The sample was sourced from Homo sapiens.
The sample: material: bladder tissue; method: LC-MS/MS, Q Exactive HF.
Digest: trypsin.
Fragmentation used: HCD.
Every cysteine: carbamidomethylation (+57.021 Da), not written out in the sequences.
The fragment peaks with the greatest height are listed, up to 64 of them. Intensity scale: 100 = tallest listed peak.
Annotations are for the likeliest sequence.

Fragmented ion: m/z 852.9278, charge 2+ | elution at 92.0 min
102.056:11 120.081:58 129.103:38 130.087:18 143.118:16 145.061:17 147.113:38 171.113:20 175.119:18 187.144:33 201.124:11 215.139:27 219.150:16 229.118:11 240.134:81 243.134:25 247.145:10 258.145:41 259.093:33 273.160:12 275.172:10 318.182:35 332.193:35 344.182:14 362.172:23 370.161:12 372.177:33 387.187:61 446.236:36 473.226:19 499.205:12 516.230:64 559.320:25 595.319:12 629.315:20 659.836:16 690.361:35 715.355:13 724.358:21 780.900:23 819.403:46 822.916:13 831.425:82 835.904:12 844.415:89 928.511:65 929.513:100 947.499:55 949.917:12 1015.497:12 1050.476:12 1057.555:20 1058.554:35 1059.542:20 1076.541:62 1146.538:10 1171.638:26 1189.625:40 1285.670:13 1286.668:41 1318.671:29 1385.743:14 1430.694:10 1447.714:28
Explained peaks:
| m/z | ion |
|---|---|
| 844.42 | precursor-NH3++ |
| 240.13 | b_2-H2O |
| 516.23 | b_4 |
| 1076.54 | y_9 |
| 387.19 | b_3 |
| 947.50 | y_8 |
| 819.40 | y_7 |
| 258.15 | b_2 |
| 1189.63 | y_10 |
| 147.11 | y_1 |
| 129.10 | y_1-H2O |
| 446.24 | y_4 |
| 332.19 | y_3 |
| 690.36 | y_6 |
| 259.09 | internal EE |
| 372.18 | internal IEE |
| 1318.67 | y_11 |
| 1447.71 | y_12 |
| 215.14 | internal IE-CO |
| 243.13 | internal IE |
| 559.32 | y_5 |
| 780.90 | y_13++ |
| 724.36 | y_12++ |
| 629.32 | b_5 |
| 130.09 | y_1-NH3 |
| 145.06 | b_1 |
| 659.84 | y_11++ |
| 715.36 | y_12-H2O++ |
| 1015.50 | b_8 |
| 595.32 | y_10++ |
| 102.06 | imm E |
| 1146.54 | b_9 |
| 1430.69 | b_12 |
| 275.17 | y_2 |
Peptide: (+43.01)-TIEELEKEMLNGQK, probability 0.99
Modified residues: carbamylation on the N-terminus | Calculated monoisotopic mass: 1703.8400 Da | Mass error: +0.6 ppm | Bonds covered: 13 of 13 | Protein: Glycerol-3-phosphate dehydrogenase 1-like protein (GPD1L, Q8N335) | Neutral mass: 1703.841 Da